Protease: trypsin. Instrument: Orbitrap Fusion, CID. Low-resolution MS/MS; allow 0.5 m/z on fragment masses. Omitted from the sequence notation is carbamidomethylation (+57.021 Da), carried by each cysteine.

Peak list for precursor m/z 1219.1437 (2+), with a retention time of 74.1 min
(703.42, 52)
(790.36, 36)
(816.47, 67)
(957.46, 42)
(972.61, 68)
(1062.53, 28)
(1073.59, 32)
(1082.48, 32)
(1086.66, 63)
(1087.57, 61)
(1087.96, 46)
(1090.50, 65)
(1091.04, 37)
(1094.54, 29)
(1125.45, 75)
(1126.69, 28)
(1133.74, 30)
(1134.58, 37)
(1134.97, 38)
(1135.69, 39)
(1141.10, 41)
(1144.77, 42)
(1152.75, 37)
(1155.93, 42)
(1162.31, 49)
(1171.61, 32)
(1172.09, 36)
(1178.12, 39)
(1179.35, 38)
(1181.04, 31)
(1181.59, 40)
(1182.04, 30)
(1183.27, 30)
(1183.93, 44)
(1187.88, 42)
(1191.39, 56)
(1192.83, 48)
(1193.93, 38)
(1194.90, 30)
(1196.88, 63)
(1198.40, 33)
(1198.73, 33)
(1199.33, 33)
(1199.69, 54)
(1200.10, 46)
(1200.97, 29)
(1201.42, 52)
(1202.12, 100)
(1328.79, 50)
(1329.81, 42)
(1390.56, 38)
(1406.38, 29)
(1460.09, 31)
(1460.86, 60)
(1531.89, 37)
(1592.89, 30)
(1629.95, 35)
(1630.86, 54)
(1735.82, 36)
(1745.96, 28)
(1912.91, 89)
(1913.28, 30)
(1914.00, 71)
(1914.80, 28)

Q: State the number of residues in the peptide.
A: It contains 25 residues.

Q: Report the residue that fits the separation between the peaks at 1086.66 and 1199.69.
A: Here the gap is 113.03, a match for leucine or isoleucine (L/I) with its residue mass of 113.08.

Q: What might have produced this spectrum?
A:
- GLSGPLPADVAMELNGVLGNLNGTK | 99%

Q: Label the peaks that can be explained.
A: [(703.42, "y7"), (816.47, "y8"), (972.61, "y10"), (1086.66, "y11"), (1199.69, "y12"), (1328.79, "y13"), (1629.95, "y16"), (1912.91, "y19"), (1062.53, "y21(2+)"), (1329.81, "y13+i")]

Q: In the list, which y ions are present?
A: y7, y8, y10, y11, y12, y13, y16, y19 and y21.